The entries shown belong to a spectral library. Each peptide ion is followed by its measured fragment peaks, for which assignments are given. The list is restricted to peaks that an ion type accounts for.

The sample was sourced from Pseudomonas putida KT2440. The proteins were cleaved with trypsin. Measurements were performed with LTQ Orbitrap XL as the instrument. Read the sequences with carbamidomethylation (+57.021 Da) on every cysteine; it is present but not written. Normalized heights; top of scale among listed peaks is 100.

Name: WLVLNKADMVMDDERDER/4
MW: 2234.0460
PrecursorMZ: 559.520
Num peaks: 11
159.091 58 imm(W)
175.119 24 y1
272.175 52 a2
304.160 100 y2
352.671 39 y5++
645.966 15 y16+++
648.269 13 y10++
705.782 29 y11++
741.305 61 y12++
805.344 13 y13++
862.370 26 y14++
Confidence: 99%